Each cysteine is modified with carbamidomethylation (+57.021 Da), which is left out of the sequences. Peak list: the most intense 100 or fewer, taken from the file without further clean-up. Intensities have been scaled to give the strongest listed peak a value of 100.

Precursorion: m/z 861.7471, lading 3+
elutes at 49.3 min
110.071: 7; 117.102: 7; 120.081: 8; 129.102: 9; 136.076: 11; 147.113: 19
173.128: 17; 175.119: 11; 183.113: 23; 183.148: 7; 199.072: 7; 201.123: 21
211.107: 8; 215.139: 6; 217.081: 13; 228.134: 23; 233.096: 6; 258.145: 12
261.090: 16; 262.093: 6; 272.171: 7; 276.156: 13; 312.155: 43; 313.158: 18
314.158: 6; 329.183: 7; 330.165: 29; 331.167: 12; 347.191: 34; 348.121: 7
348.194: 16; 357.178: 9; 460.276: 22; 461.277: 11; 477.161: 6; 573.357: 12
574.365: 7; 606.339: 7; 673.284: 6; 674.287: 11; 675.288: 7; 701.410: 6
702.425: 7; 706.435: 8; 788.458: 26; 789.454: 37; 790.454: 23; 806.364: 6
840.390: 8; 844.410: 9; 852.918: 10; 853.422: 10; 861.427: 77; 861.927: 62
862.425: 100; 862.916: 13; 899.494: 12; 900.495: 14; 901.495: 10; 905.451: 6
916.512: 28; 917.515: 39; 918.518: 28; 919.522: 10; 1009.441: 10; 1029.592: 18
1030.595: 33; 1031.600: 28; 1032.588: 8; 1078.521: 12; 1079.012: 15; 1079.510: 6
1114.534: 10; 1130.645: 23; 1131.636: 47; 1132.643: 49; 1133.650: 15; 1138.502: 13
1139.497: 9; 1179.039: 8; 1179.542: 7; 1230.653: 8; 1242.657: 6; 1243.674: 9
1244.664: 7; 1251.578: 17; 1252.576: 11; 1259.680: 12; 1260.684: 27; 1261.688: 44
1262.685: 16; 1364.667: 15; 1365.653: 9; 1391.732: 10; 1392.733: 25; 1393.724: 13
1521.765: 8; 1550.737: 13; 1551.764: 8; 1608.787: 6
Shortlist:
  VQEAPIEEHWIIECNEGVFQR [99%]
Share of listed intensity explained: 11%
Cleavages seen: 11 of 20
Species: Bos taurus
Order taken from the database: V1-Q2, P5-E8, C14-E16, G17-Q20
Peak identities: 228.134 [b2], 1251.578 [y10], 1364.667 [y11], 1138.502 [y9], 1550.737 [y12], 1078.521 [y17++], 175.119 [y1], 1252.576 [y10 iso1], 1009.441 [y8], 1139.497 [y9 iso1], 844.410 [y13++], 357.178 [b3], 211.107 [b2-NH3], 120.081 [imm(F)], 606.339 [y5], 329.183 [a3], 110.071 [imm(H)]

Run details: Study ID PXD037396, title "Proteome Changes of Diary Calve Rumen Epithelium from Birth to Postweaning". Species sampled: Bos taurus. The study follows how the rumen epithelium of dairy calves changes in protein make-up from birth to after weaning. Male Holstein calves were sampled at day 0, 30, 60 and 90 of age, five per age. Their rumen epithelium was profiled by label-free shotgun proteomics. Sample conditions: strain: Holstein; material: rumen epithelium. The digest was prepared with trypsin. The spectra come from Q Exactive HF, and fragmentation was by HCD.